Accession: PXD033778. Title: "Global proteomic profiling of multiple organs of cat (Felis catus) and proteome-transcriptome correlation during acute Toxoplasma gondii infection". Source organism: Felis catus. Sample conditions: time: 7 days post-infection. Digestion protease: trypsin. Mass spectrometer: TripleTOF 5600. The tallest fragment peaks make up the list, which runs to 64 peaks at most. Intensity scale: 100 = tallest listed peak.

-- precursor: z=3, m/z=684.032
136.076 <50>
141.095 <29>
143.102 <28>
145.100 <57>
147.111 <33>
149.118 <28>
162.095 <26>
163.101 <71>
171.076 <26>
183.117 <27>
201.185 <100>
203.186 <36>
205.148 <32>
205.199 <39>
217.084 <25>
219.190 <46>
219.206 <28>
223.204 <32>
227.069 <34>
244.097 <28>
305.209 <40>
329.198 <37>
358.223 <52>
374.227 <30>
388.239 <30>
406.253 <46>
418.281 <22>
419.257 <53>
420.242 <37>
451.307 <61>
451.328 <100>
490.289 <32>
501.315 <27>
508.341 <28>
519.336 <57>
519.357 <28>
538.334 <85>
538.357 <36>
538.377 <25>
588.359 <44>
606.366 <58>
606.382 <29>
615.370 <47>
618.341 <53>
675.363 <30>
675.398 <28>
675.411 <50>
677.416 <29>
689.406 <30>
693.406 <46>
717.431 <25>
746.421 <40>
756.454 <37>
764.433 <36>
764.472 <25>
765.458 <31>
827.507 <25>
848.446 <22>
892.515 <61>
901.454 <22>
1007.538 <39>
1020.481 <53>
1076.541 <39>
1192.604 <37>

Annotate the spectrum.
538.357	y2
756.454	y4
827.507	y5
406.253	b1
519.336	b2
606.382	b3
693.406	b4
764.433	b5
892.515	b6
1007.538	b7
588.359	b3-H2O
675.398	b4-H2O
746.421	b5-H2O
1076.541	b8-H2O

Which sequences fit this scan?
(itraq8)-TLSSAQDSEAAFSK(itraq8) (0.99)

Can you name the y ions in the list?
y2, y4 and y5.